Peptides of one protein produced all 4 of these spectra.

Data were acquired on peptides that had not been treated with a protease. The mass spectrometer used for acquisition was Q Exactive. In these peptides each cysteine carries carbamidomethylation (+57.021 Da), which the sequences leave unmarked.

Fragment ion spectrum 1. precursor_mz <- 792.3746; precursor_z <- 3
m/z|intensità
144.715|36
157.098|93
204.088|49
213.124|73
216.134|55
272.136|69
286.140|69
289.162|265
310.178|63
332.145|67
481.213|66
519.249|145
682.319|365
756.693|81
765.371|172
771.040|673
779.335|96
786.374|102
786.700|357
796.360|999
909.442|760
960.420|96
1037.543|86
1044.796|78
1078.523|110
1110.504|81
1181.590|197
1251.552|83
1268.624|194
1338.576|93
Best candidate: GVEAARDNM[Oxidation]FSGSKINYTENR (secure)
Peaks accounted for:
b2	157.098
int. SK	216.134
y2-17	272.136
b3	286.140
y2	289.162
y4	519.249
y5	682.319
p-64^3	771.040
y6-17	779.335
p-18^3	786.374
p-17^3	786.700
y6	796.360
y7	909.442
b9	960.420
y8	1037.543
y10	1181.590
b12	1251.552
y11	1268.624
b13	1338.576

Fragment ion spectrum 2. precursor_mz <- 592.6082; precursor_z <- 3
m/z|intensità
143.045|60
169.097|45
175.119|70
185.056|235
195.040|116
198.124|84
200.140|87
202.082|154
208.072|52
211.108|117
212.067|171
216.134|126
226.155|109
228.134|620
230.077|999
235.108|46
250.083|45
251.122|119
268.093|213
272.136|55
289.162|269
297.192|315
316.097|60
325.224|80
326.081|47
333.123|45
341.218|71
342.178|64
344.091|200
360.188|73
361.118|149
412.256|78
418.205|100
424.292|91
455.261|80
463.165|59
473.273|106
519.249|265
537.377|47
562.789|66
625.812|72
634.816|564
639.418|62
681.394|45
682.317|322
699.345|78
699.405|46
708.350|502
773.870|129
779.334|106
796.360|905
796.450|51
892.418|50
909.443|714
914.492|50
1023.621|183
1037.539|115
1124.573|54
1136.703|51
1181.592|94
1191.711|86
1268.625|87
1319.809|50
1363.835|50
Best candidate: DNMFSGSKINYTENR (secure)
Peaks accounted for:
y1	175.119
int. SK-18	198.124
int. IN-28	200.140
a2	202.082
b2-18	212.067
int. SK	216.134
int. IN	228.134
b2	230.077
int. FS	235.108
y4-18^2	251.122
y2-17	272.136
y2	289.162
a3	333.123
b3-17	344.091
int. SGSK	360.188
b3	361.118
y3	418.205
y4	519.249
y9^2	562.789
y11-18^2	625.812
y11^2	634.816
y5	682.317
y12-18^2	699.345
y12^2	708.350
y13^2	773.870
y6-17	779.334
y6	796.360
y7-17	892.418
y7	909.443
y8	1037.539
y9	1124.573
y10	1181.592
y11	1268.625

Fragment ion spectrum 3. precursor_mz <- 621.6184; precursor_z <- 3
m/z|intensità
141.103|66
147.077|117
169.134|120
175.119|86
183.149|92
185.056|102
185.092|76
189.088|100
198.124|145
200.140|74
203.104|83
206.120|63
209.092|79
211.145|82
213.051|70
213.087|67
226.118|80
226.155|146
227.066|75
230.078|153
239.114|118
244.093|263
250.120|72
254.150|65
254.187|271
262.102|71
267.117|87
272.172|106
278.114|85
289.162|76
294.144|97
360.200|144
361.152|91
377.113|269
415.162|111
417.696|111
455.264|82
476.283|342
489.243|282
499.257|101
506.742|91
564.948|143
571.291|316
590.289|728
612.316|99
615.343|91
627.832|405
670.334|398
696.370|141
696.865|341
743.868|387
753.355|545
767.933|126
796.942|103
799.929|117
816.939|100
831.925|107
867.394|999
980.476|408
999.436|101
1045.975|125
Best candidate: DNM[Oxidation]FSGSKINYTENRA (secure)
Peaks accounted for:
b2-17	213.051
b2	230.078
int. EN	244.093
int. NY-28	250.120
int. NY	278.114
y3	360.200
b3	377.113
y4	489.243
y5	590.289
y12^2	670.334
y13^2	743.868
y6	753.355
y7	867.394
y8	980.476

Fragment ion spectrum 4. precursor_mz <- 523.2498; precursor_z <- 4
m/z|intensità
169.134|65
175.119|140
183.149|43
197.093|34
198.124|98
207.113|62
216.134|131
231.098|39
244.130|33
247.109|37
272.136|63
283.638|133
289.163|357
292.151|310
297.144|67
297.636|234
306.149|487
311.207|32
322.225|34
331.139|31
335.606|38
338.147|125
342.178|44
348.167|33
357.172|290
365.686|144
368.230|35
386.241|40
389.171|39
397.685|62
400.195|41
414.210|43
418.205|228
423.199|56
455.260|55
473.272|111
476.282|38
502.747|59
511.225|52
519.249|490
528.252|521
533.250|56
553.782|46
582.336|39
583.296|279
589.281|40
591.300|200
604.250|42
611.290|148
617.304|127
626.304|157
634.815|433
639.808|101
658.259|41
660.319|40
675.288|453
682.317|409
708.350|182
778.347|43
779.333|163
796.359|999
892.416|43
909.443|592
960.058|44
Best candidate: AARDNM[Oxidation]FSGSKINYTENR (secure)
Peaks accounted for:
y1	175.119
int. SK-18	198.124
int. SK	216.134
int. TE	231.098
y2-17	272.136
y2	289.163
b6^2	338.147
int. GSKI	386.241
y3-18	400.195
b4	414.210
y3	418.205
b5-17	511.225
y4	519.249
b5	528.252
y9-18^2	553.782
y10^2	591.300
b6-64	611.290
y11-17^2	626.304
y11^2	634.815
b6-17	658.259
b6	675.288
y5	682.317
y12^2	708.350
y6-18	778.347
y6-17	779.333
y6	796.359
y7-17	892.416
y7	909.443

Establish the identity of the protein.
Glucose-6-phosphate isomerase (Gpi, P06745, Mus musculus).

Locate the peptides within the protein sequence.
GVEAARDNMFSGSKINYTENR (76-96), AARDNMFSGSKINYTENR (79-96), DNMFSGSKINYTENR (82-96), DNMFSGSKINYTENRA (82-97).

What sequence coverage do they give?
Of the 558 residues in the protein, the peptides cover 22, or 4%.